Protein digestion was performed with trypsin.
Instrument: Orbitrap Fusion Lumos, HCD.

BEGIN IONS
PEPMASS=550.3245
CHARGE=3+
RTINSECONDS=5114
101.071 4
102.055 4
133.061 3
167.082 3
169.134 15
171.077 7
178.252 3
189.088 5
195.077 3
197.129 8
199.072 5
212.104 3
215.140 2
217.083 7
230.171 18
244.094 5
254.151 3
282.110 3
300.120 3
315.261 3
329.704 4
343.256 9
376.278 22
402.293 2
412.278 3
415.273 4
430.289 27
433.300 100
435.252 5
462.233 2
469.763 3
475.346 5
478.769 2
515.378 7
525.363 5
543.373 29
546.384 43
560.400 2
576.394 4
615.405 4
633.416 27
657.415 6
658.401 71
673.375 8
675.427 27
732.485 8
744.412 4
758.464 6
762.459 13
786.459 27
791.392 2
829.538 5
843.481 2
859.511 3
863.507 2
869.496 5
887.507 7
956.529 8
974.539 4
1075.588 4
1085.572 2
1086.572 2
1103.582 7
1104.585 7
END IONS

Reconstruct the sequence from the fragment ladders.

The precursor sits at m/z 550.3245 with charge 3+, so the neutral mass is 1647.952 Da.

y-ion series, C-terminus onward, starting at 19.018 (water plus a proton):
y1 376.278: +357.260 = K(+229.16)
y2 433.300: +57.022 = G
y3 546.384: +113.084 = L/I
y4 675.427: +129.043 = E
y5 762.459: +87.032 = S
y6 863.507: +101.048 = T
Gap from the last y ion to MH+: 785.45 = an unread stretch

b ladder, starting at 1.007 for a proton, read from the N-terminus:
b1 343.256: +342.249 = L/I with the terminal +229.16
b2 430.289: +87.033 = S
b3 543.373: +113.084 = L/I
b4 658.401: +115.028 = D
b5 786.459: +128.058 = Q
b6 887.507: +101.048 = T
b7 974.539: +87.032 = S
b8 1103.582: +129.043 = E
Beyond the last b ion, up to the whole peptide (MH+, less water): 527.37 = an unread stretch

The assignment is (tmt)-LSIDQTSELGK(tmt), and calculation gives its mass as 1647.945 Da. Caveat: nothing in these steps tells L from I.

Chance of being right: 0.99
Fragment ions: Imm-Q = 101.071 | Imm-E = 102.055 | internal-TS-H2O = 171.077 | internal-TS = 189.088 | internal-SE-H2O = 199.072 | internal-SE = 217.083 | whole tag = 230.171 | internal-DQ = 244.094 | a1 = 315.261 | y4-NH3++ = 329.704 | b1 = 343.256 | y1 = 376.278 | a2 = 402.293 | b2-H2O = 412.278 | b2 = 430.289 | y2 = 433.300 | a3 = 515.378 | b3-H2O = 525.363 | b3 = 543.373 | y3 = 546.384 | y4-H2O = 657.415 | b4 = 658.401 | y4 = 675.427 | a5 = 758.464 | y5 = 762.459 | b5 = 786.459 | a6 = 859.511 | y6 = 863.507 | b6-H2O = 869.496 | b6 = 887.507 | b7-H2O = 956.529 | b7 = 974.539 | a8 = 1075.588 | b8-H2O = 1085.572 | b8-H2O 13C = 1086.572 | b8 = 1103.582 | b8 13C = 1104.585